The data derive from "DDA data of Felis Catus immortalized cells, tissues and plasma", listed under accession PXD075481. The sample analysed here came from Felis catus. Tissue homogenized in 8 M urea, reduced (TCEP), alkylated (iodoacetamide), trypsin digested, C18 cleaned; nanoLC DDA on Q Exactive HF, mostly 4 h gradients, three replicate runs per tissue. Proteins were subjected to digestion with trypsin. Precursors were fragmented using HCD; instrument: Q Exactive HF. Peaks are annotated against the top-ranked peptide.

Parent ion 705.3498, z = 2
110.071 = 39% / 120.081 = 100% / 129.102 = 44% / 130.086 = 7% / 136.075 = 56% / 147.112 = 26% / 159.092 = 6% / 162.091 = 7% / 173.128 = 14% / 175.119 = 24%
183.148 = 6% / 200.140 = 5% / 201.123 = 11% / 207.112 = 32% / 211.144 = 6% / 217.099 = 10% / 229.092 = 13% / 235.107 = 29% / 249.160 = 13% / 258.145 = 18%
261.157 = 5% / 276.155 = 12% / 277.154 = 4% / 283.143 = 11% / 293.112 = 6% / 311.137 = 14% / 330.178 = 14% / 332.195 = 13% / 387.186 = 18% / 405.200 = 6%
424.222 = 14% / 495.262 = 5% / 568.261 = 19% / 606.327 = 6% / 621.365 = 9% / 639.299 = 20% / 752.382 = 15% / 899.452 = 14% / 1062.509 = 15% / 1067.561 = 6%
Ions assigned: 147.112 (y(1) +K), 276.155 (y(2) +E), 405.200 (y(3) +E), 568.261 (y(4) +Y), 639.299 (y(5) +A), 752.382 (y(6) +L), 899.452 (y(7) +F), 1062.509 (y(8) +Y), 235.107 (b(2) +FS), 129.102 (y(1)-H2O), 130.086 (y(1)-NH3), 258.145 (y(2)-H2O), 387.186 (y(3)-H2O), 217.099 (b(2)-H2O), 330.178 (b(3)-H2O), 207.112 (a(2)), 173.128 (SI-CO internal), 201.123 (SI internal), 249.160 (IY-CO internal), 261.157 (FL internal), 277.154 (IY internal), 283.143 (YF-CO internal), 293.112 (YE internal), 311.137 (YF internal), 332.195 (FLA internal), 424.222 (IYF internal), 495.262 (YFLA internal), 120.081 (immonium F), 136.075 (immonium Y)
Best candidate: FSIYFLAYEEK
Conf.: 99%
Competing matches: n/a
Mods: none | Monoisotopic mass: 1408.6915 Da | Precursor mass error: -4.6 ppm | Explained intensity: 82% | Cleavages seen: 9 of 10